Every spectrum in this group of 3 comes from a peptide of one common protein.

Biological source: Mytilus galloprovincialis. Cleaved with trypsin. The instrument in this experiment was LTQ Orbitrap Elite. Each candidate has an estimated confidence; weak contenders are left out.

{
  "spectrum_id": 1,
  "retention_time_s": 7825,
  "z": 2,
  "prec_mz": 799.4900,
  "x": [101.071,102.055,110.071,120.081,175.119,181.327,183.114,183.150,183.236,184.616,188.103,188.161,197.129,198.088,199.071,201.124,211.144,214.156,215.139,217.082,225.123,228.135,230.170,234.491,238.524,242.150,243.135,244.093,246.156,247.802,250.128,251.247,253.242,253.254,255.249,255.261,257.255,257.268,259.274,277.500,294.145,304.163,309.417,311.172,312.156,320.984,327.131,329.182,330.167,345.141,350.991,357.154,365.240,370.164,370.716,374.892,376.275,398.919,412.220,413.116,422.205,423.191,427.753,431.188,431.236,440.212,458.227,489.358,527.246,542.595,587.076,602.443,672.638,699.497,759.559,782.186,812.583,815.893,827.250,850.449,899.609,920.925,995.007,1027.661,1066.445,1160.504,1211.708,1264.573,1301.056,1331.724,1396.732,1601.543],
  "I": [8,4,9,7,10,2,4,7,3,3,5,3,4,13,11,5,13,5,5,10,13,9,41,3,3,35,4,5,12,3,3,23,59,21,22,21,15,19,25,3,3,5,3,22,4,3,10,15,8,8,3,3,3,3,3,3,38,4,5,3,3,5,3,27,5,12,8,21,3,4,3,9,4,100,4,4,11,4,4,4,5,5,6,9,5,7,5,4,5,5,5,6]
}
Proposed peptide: IQSEIQSLPLIK[+229.1629] (99%)
What each peak is:
  101.071 imm(Q)
  102.055 imm(E)
  214.156 a2+
  225.123 b2-NH3+
  230.170 intact tag
  242.150 b2+
  311.172 b3-H2O+
  312.156 b3-NH3+
  327.131 QSE-H2O internal
  329.182 b3+
  330.167 SEI internal
  345.141 QSE internal
  376.275 y1+
  440.212 b4-H2O+
  458.227 b4+
  489.358 y2+
  602.443 y3+
  699.497 y4+
  812.583 y5+
  899.609 y6+
  1027.661 y7+

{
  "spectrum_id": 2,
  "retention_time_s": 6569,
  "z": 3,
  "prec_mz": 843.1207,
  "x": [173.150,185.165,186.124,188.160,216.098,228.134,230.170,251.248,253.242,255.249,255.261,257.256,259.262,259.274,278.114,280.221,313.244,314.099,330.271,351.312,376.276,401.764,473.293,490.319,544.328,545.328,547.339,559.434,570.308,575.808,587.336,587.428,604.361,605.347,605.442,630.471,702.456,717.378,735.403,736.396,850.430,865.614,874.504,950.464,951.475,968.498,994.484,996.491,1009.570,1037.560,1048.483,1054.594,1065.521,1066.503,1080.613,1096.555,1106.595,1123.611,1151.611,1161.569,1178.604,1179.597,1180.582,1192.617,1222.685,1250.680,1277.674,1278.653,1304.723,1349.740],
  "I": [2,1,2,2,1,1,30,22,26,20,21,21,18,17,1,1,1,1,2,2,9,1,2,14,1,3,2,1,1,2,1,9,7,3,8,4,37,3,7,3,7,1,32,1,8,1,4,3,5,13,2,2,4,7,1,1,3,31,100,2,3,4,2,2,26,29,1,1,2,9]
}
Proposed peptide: [+229.1629]-K[+229.1629]N[+0.9840]GDYNVVINTDMNNK[+229.1629] (98%)
What each peak is:
  216.098 NT internal
  228.134 IN internal
  230.170 intact tag
  278.114 YN internal
  376.276 y1+
  473.293 y2-NH3+
  490.319 y2+
  559.434 a1+
  587.336 y3-NH3+
  587.428 b1+
  604.361 y3+
  702.456 b2+
  735.403 y4+
  850.430 y5+
  874.504 b4+
  951.475 y6+
  1009.570 a5+
  1037.560 b5+
  1065.521 y7+
  1123.611 a6+
  1151.611 b6+
  1161.569 y8-NH3+
  1178.604 y8+
  1222.685 a7+
  1250.680 b7+
  1277.674 y9+
  1349.740 b8+

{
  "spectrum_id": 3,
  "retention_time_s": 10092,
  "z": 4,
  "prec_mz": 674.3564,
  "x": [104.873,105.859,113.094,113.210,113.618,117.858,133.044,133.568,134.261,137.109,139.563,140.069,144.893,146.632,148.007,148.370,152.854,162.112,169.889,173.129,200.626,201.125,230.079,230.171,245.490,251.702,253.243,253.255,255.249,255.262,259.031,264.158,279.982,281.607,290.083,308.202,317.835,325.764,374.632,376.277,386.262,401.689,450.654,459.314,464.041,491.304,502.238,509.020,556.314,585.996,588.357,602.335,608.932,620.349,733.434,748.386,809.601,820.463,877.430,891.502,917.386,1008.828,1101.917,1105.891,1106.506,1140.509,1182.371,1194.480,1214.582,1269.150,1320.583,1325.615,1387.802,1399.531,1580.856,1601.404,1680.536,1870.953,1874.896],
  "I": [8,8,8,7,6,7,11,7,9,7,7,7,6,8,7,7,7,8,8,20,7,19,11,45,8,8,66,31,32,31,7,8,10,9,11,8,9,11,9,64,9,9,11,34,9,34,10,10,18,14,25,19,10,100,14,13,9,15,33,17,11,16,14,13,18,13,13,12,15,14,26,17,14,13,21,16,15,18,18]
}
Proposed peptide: TK[+229.1629]EC[+57.0215]ENDVDIASIVASIEDK[+229.1629] (90%)
What each peak is:
  133.044 imm(C(cam))
  230.171 intact tag
  376.277 y1+
  459.314 b2+
  491.304 y2+
  588.357 b3+
  602.335 y3-H2O+
  620.349 y3+
  733.434 y4+
  748.386 b4+
  820.463 y5+
  877.430 b5+
  891.502 y6+
  1106.506 b7+

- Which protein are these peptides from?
  Vitellogenin domain-containing protein (MGAL_10B076141, A0A8B6HLJ4).